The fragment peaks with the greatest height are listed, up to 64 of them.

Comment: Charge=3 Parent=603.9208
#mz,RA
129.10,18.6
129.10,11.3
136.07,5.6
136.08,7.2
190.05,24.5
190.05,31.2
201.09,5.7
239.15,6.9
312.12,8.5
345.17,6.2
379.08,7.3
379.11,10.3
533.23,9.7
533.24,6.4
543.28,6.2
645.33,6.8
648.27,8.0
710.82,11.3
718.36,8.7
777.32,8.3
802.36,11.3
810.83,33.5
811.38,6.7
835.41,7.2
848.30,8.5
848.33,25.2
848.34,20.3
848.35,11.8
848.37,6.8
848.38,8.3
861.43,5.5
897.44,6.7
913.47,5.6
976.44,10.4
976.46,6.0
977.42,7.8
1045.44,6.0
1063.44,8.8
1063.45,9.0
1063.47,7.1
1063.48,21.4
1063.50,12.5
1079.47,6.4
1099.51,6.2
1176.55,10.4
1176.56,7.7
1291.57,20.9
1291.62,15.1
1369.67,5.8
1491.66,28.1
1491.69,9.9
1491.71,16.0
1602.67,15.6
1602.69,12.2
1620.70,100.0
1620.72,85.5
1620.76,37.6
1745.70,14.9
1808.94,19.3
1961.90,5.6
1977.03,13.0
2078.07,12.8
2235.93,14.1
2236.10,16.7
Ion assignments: 190.05 b1, 533.23 y4, 648.27 y5, 710.82 y12++, 777.32 y6, 802.36 y14-NH3++, 810.83 y14++, 848.34 y7, 976.44 y8, 977.42 y8 isotope, 1045.44 y9-H2O, 1063.47 y9, 1176.55 y10, 1291.57 y11, 1491.66 y13, 1602.69 y14-H2O, 1620.70 y14
Sequence: (+42.01)-M(+15.99)EAEDLSKAEDRNED
ID confidence: almost certain
Alternative assignments: nothing close
Elemental formula: C70H112N20O34S
Theoretical neutral mass: 1808.7371 Da
Mass error: +1.9 ppm
Share of listed intensity explained: 36%
Bond coverage: 11 of 14
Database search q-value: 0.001
Protein match: WD repeat- and FYVE domain-containing protein 4 (WDFY4, Q6ZS81)
Observed mass: 1808.741 Da
Stretches of unproven order: R12-D15

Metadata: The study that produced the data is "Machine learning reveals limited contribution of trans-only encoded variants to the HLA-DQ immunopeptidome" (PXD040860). Derived from Homo sapiens. Recorded for this sample: run type: fraction series; strain: IHW09023; material: HLA-homozygous B lymphoblastoid cells; medium: RPMI with 15% fetal bovine serum and sodium pyruvate; extract: HLA-DQ-bound peptides (SPVL3 antibody affinity eluate); fraction: RP-HPLC fraction 19. The peptides were measured without protease digestion. What were the spectra measured on? TripleTOF 5600.